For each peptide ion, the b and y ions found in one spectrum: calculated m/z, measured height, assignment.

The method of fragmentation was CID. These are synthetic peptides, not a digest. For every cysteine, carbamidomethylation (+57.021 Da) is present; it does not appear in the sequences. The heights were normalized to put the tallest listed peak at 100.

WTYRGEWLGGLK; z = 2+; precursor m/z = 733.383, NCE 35
260.197 = 14 [y2] / 288.134 = 6 [b2] / 317.218 = 15 [y3] / 374.240 = 77 [y4] / 397.185 = 1 [b6++] / 401.727 = 6 [y7++] / 430.237 = 1 [y8++] / 451.198 = 6 [b3] /
487.324 = 40 [y5] / 490.225 = 9 [b7++] / 508.288 = 4 [y9++] / 546.767 = 12 [b8++] / 575.277 = 2 [b9++] / 589.819 = 39 [y10++] / 603.788 = 17 [b10++] / 607.299 = 35 [b4] /
640.343 = 31 [y11++] / 660.330 = 28 [b11++] / 664.320 = 13 [b5] / 673.403 = 66 [y6] / 793.363 = 96 [b6] / 802.446 = 7 [y7] / 859.467 = 63 [y8] / 979.442 = 49 [b7] /
1015.568 = 7 [y9] / 1092.526 = 86 [b8] / 1149.548 = 39 [b9] / 1178.632 = 15 [y10] / 1206.569 = 71 [b10] / 1279.679 = 3 [y11] / 1319.653 = 100 [b11]

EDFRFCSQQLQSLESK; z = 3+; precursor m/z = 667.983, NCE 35
234.145 = 14 [y2] / 245.077 = 1 [b2] / 282.155 = 1 [y5++] / 346.185 = 5 [y6++] / 348.161 = 4 [b5++] / 363.187 = 18 [y3] / 392.145 = 1 [b3] / 402.727 = 11 [y7++] /
428.176 = 2 [b6++] / 466.756 = 9 [y8++] / 476.271 = 13 [y4] / 535.722 = 21 [b8++] / 548.246 = 5 [b4] / 563.304 = 56 [y5] / 574.301 = 11 [y10++] / 599.751 = 48 [b9++] /
654.317 = 6 [y11++] / 656.293 = 79 [b10++] / 691.362 = 100 [y6] / 695.315 = 3 [b5] / 720.322 = 25 [b11++] / 727.851 = 9 [y12++] / 763.838 = 10 [b12++] / 804.446 = 63 [y7] /
820.380 = 12 [b13++] / 855.345 = 6 [b6] / 879.436 = 13 [y14++] / 884.902 = 32 [b14++] / 928.418 = 8 [b15++] / 932.505 = 43 [y8] / 936.949 = 1 [y15++] / 942.377 = 4 [b7] /
1060.563 = 3 [y9] / 1070.436 = 8 [b8] / 1147.595 = 5 [y10] / 1198.495 = 3 [b9] / 1311.579 = 1 [b10] / 1439.637 = 1 [b11]

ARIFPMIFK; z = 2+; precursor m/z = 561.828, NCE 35
228.146 = 3 [b2] / 244.653 = 1 [b4++] / 293.179 = 1 [b5++] / 294.181 = 31 [y2] / 341.230 = 2 [b3] / 358.699 = 2 [b6++] / 391.717 = 1 [y6++] / 407.265 = 6 [y3] /
415.241 = 6 [b7++] / 448.259 = 1 [y7++] / 488.298 = 13 [b4] / 526.310 = 1 [y8++] / 538.306 = 2 [y4] / 585.351 = 1 [b5] / 635.359 = 11 [y5] / 716.391 = 34 [b6] /
782.427 = 5 [y6] / 829.475 = 100 [b7] / 895.511 = 8 [y7] / 976.544 = 48 [b8]

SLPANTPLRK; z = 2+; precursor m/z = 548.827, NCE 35
147.113 = 1 [y1] / 201.123 = 1 [b2] / 298.176 = 1 [b3] / 303.214 = 1 [y2] / 364.724 = 1 [y6++] / 369.213 = 1 [b4] / 400.243 = 1 [y7++] / 416.298 = 1 [y3] /
448.769 = 100 [y8++] / 475.775 = 1 [b9++] / 483.256 = 1 [b5] / 505.311 = 1 [y9++] / 513.351 = 8 [y4] / 584.304 = 1 [b6] / 614.398 = 3 [y5] / 681.357 = 1 [b7] /
728.441 = 7 [y6] / 794.441 = 1 [b8] / 799.478 = 3 [y7] / 896.531 = 12 [y8] / 950.542 = 1 [b9] / 1009.615 = 1 [y9]

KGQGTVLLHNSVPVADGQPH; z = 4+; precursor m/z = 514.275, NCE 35
156.077 = 2 [y1] / 186.106 = 1 [b4++] / 186.124 = 1 [b2] / 191.098 = 1 [y3++] / 219.608 = 1 [y4++] / 236.629 = 1 [b5++] / 253.130 = 5 [y2] / 277.122 = 7 [y5++] /
286.164 = 1 [b6++] / 312.640 = 31 [y6++] / 314.182 = 1 [b3] / 342.706 = 1 [b7++] / 350.201 = 1 [b10+++] / 362.175 = 1 [y7++] / 371.204 = 1 [b4] / 379.212 = 2 [b11+++] /
381.188 = 2 [y3] / 399.248 = 1 [b8++] / 410.701 = 39 [y8++] / 412.235 = 7 [b12+++] / 419.871 = 1 [y12+++] / 438.210 = 6 [y4] / 444.586 = 62 [b13+++] / 457.565 = 3 [y13+++] /
472.251 = 2 [b5] / 477.609 = 21 [b14+++] / 495.260 = 6 [y14+++] / 501.288 = 43 [b15+++] / 524.799 = 1 [b10++] / 528.283 = 1 [y15+++] / 553.237 = 37 [y5] / 558.637 = 2 [b17+++] /
560.773 = 1 [y11++] / 561.965 = 2 [y16+++] / 568.315 = 8 [b11++] / 571.320 = 2 [b6] / 580.972 = 2 [y17+++] / 617.849 = 100 [b12++] / 623.659 = 1 [y18+++] / 624.274 = 39 [y6] /
629.302 = 2 [y12++] / 642.666 = 2 [y19+++] / 666.375 = 7 [b13++] / 684.404 = 2 [b7] / 715.909 = 81 [b14++] / 723.342 = 2 [y7] / 742.386 = 1 [y14++] / 751.428 = 12 [b15++] /
797.488 = 1 [b8] / 820.395 = 2 [y8] / 837.452 = 1 [b17++] / 842.444 = 1 [y16++] / 870.955 = 1 [y17++] / 901.481 = 1 [b18++] / 919.463 = 1 [y9] / 934.547 = 1 [b9] /
950.008 = 1 [b19++] / 1006.495 = 1 [y10] / 1048.590 = 1 [b10] / 1234.690 = 1 [b12] / 1257.597 = 1 [y12]

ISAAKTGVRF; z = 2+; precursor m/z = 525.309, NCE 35
166.086 = 1 [y1] / 201.123 = 5 [b2] / 236.150 = 1 [b5++] / 272.160 = 7 [b3] / 290.166 = 1 [y5++] / 315.184 = 9 [b7++] / 322.187 = 5 [y2] / 343.198 = 15 [b4] /
354.214 = 10 [y6++] / 364.719 = 1 [b8++] / 389.732 = 10 [y7++] / 421.256 = 4 [y3] / 425.251 = 57 [y8++] / 442.769 = 37 [b9++] / 468.767 = 100 [y9++] / 471.293 = 7 [b5] /
478.277 = 35 [y4] / 572.340 = 9 [b6] / 579.325 = 92 [y5] / 629.362 = 1 [b7] / 707.420 = 41 [y6] / 728.430 = 2 [b8] / 778.457 = 20 [y7] / 849.494 = 16 [y8] /
884.531 = 1 [b9] / 936.526 = 5 [y9]

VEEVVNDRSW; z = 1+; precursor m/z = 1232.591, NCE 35
358.161 = 3 [b3] / 448.230 = 65 [y3] / 457.229 = 6 [b4] / 556.298 = 5 [b5] / 563.257 = 4 [y4] / 670.341 = 3 [b6] / 677.300 = 5 [y5] / 776.369 = 3 [y6] /
785.368 = 3 [b7] / 875.437 = 79 [y7] / 941.469 = 41 [b8] / 1004.480 = 100 [y8] / 1028.501 = 22 [b9] / 1133.522 = 2 [y9]